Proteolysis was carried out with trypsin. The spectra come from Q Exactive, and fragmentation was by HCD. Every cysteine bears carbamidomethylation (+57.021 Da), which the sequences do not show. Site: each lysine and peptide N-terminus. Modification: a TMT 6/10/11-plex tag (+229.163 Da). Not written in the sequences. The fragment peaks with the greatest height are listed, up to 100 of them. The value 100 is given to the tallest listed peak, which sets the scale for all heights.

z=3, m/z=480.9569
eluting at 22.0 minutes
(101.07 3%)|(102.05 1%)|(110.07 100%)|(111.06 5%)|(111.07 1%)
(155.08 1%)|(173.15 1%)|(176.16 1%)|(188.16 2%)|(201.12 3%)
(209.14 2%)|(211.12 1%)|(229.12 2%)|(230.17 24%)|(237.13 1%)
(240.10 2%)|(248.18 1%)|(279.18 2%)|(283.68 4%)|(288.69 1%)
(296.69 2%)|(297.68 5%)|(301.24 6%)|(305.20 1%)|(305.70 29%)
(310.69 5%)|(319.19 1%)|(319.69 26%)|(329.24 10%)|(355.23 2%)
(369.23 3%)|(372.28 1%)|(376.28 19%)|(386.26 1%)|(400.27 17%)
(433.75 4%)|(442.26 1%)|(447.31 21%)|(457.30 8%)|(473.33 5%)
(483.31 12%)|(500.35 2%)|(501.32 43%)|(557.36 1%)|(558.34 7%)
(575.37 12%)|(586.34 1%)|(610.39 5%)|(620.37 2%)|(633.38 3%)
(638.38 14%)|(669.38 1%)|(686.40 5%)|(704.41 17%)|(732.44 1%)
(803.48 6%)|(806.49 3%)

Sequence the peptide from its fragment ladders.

Neutral precursor mass: 1439.849 Da, from m/z 480.9569 at charge 3+.

y ions, from the C-terminus, starting at water plus a proton (19.018):
y1 376.28: +357.26 = K(+229.16)
y2 447.31: +71.03 = A
y3 575.37: +128.06 = Q
y4 704.41: +129.04 = E
y5 803.48: +99.07 = V
Subtracting the last y ion from MH+: 637.38 = a gap, left open

Beginning at a proton (1.007), read the b ions from the N-terminus:
b1 329.24: +328.23 = V with the terminal +229.16
b2 400.27: +71.03 = A
b3 501.32: +101.05 = T
b4 638.38: +137.06 = H

The peptide that matches is VATHVEQAK, with a calculated mass of 1439.850 Da.

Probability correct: 99%
Annotation: y1 = 376.28; y2 = 447.31; y3 = 575.37; y4 = 704.41; y5 = 803.48; b1 = 329.24; b2 = 400.27; b3 = 501.32; b4 = 638.38; b4++ = 319.69; b5++ = 369.23; b6++ = 433.75; y3-NH3 = 558.34; y4-H2O = 686.40; b3-H2O = 483.31; b4-H2O = 620.37; b4-H2O++ = 310.69; a1 = 301.24; a2 = 372.28; a3 = 473.33; a4 = 610.39; int. VE-CO = 201.12; int. HV-CO = 209.14; int. VE = 229.12; int. HV = 237.13; imm(Q) = 101.07; imm(E) = 102.05; imm(H) = 110.07; whole tag = 230.17